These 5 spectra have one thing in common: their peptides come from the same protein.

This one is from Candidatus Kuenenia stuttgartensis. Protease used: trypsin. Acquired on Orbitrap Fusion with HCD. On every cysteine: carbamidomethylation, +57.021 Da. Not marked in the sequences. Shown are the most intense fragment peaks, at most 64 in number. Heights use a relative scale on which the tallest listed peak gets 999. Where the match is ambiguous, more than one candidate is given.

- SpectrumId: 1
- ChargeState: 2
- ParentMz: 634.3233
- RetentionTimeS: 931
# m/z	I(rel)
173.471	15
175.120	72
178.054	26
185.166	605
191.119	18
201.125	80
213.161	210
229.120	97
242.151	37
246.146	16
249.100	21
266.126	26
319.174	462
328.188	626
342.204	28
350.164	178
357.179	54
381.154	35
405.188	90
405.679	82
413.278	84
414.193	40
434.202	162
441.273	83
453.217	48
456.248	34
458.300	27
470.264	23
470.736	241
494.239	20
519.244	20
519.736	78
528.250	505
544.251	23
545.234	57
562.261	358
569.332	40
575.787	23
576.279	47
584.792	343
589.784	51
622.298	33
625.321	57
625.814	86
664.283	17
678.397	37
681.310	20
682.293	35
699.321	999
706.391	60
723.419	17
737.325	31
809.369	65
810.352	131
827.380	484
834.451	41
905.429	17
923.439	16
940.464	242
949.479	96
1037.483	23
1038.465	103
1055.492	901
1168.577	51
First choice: VIDLQHQDGSR (99%)
Fragment ions:
mz,ion
175.120,y1
185.166,a2
201.125,internal ID-CO
213.161,b2
229.120,internal ID
242.151,internal LQ
266.126,internal QH
319.174,y3
328.188,b3
342.204,internal IDL
350.164,y6++
357.179,internal DLQ
381.154,internal HQD
405.188,y7-H2O++
405.679,y7-NH3++
413.278,a4
414.193,y7++
434.202,y4
441.273,b4
470.264,internal IDLQ
470.736,y8++
494.239,internal DLQH
519.244,y9-H2O++
519.736,y9-NH3++
528.250,y9++
544.251,y5-H2O
545.234,y5-NH3
562.261,y5
569.332,b5
575.787,y10-H2O++
576.279,y10-NH3++
584.792,y10++
625.321,parent-H2O++
625.814,parent-NH3++
678.397,a6
681.310,y6-H2O
682.293,y6-NH3
699.321,y6
706.391,b6
809.369,y7-H2O
810.352,y7-NH3
827.380,y7
834.451,b7
923.439,y8-NH3
940.464,y8
949.479,b8
1037.483,y9-H2O
1038.465,y9-NH3
1055.492,y9
1168.577,y10

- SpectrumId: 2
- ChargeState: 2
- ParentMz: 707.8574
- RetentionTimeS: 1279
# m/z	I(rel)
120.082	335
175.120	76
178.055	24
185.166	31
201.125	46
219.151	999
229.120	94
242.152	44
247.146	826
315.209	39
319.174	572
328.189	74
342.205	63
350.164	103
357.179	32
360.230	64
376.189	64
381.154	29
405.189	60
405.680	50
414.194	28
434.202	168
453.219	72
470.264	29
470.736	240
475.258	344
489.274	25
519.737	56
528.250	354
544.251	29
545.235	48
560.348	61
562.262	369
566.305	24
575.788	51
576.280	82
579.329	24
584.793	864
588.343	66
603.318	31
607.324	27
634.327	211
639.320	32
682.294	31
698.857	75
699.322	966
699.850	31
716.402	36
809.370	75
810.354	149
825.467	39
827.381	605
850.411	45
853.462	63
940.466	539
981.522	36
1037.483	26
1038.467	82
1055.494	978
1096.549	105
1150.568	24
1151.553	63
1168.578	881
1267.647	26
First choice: FVIDLQHQDGSR (99%)
Fragment ions:
mz,ion
120.082,imm. F
175.120,y1
201.125,internal ID-CO
219.151,a2
229.120,internal ID
242.152,internal LQ
247.146,b2
319.174,y3
328.189,internal VID
342.205,internal IDL
350.164,y6++
357.179,internal DLQ
360.230,b3
381.154,internal HQD
405.189,y7-H2O++
405.680,y7-NH3++
414.194,y7++
434.202,y4
470.264,internal IDLQ
470.736,y8++
475.258,b4
519.737,y9-NH3++
528.250,y9++
544.251,y5-H2O
545.235,y5-NH3
560.348,a5
562.262,y5
575.788,y10-H2O++
576.280,y10-NH3++
584.793,y10++
588.343,b5
634.327,y11++
682.294,y6-NH3
698.857,parent-H2O++
699.322,y6
716.402,b6
809.370,y7-H2O
810.354,y7-NH3
825.467,a7
827.381,y7
853.462,b7
940.466,y8
981.522,b8
1037.483,y9-H2O
1038.467,y9-NH3
1055.494,y9
1096.549,b9
1150.568,y10-H2O
1151.553,y10-NH3
1168.578,y10
1267.647,y11

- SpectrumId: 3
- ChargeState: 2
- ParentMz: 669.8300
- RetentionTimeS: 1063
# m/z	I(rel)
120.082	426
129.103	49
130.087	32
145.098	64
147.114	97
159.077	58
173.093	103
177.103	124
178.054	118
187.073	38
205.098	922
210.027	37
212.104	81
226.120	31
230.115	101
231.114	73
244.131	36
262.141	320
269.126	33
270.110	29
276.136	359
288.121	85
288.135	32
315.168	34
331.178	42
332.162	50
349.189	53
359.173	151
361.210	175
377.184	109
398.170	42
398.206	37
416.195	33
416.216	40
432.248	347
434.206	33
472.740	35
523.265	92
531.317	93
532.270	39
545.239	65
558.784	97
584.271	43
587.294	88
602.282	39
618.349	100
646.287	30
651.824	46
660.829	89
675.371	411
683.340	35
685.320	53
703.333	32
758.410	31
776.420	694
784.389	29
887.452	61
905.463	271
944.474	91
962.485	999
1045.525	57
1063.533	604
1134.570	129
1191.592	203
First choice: FGATGETGSVAVDK (99%)
Fragment ions:
mz,ion
120.082,imm. F
129.103,y1-H2O
130.087,y1-NH3
145.098,internal AT-CO
147.114,y1
159.077,internal TG
173.093,internal AT
177.103,a2
187.073,internal GE
205.098,b2
212.104,internal GAT-H2O
230.115,internal GAT
244.131,y2-H2O
262.141,y2
270.110,internal TGE-H2O
276.136,b3
288.121,internal TGE
315.168,internal GSVA
349.189,a4
359.173,b4-H2O
361.210,y3
377.184,b4
416.195,b5-H2O
432.248,y4
434.206,b5
472.740,y10-H2O++
523.265,y11-H2O++
531.317,y5
532.270,y11++
545.239,b6-H2O
558.784,y12-H2O++
587.294,y13-H2O++
618.349,y6
646.287,b7-H2O
660.829,parent-H2O++
675.371,y7
758.410,y8-H2O
776.420,y8
887.452,y9-H2O
905.463,y9
944.474,y10-H2O
962.485,y10
1045.525,y11-H2O
1063.533,y11
1134.570,y12
1191.592,y13

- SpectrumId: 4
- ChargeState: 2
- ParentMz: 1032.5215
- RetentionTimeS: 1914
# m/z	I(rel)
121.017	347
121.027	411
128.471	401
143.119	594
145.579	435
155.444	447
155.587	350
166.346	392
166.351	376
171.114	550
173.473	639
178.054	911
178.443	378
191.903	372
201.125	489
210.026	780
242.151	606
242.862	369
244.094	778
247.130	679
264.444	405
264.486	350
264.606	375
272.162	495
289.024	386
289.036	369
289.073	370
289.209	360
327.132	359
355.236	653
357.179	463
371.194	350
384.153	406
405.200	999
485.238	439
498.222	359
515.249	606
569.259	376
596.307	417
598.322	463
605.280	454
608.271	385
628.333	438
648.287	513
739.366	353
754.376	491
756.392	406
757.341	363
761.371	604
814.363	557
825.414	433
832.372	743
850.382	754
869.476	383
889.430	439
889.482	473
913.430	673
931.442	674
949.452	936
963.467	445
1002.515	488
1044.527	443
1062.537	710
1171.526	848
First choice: VTSTTDSTGVILQLNETGLD (99%)
Fragment ions:
mz,ion
201.125,b2
247.130,y2
272.162,internal TGL
355.236,internal ILQ
357.179,internal LNE
371.194,b4-H2O
405.200,y4
485.238,internal QLNE
605.280,b6
648.287,y6
761.371,y7
832.372,b9-H2O
850.382,b9
889.430,y8
931.442,b10-H2O
949.452,b10
1002.515,y9
1044.527,b11-H2O
1062.537,b11

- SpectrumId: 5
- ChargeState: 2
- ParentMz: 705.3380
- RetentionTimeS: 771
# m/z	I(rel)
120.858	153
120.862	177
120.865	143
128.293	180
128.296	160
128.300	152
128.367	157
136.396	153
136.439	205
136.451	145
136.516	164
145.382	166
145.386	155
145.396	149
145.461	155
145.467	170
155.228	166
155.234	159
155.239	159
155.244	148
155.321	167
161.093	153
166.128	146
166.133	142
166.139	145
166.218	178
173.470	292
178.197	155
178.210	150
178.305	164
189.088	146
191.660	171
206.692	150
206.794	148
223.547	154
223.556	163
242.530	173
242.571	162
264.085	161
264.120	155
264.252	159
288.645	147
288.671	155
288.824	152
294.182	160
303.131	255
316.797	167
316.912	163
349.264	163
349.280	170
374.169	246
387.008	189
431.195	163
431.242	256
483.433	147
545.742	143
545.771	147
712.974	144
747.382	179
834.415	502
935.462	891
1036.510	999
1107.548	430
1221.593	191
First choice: TSNATTSNTTHFK (99%)
Fragment ions:
mz,ion
161.093,a2
189.088,b2
294.182,y2
303.131,b3
374.169,b4
431.242,y3
747.382,y6
834.415,y7
935.462,y8
1036.510,y9
1107.548,y10
1221.593,y11

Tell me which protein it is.
S-layer protein (KsCSTR_09970, A0A6G7GLF5, Kuenenia stuttgartiensis).